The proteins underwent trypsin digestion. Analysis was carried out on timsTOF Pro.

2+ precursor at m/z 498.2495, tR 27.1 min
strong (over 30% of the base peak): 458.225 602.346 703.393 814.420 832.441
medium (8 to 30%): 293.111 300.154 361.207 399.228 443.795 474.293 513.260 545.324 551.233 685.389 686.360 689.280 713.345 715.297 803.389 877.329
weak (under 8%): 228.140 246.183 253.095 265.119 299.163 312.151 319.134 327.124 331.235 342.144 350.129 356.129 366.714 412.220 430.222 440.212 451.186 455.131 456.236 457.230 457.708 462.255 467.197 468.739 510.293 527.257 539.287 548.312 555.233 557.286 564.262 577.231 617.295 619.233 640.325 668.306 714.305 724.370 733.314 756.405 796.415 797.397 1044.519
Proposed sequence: YETGALDVK
Confidence in the match: 99%
Formula: C44H70N10O16 | Error: -12.7 ppm | Intensity explained: 55% | Backbone bonds with an ion: 7 of 8 | Precursor neutral mass: 994.484 Da | Stretches of unproven order: V8-K9
Fragment annotation:
y2 246.183
a2 265.119
b2 293.111
int. ALD 300.154
y3 361.207
b4 451.186
y4 474.293
y5 545.324
y6 602.346
b6-H2O 617.295
y7-H2O 685.389
y7-NH3 686.360
y7 703.393
y8-H2O 814.420
y8 832.441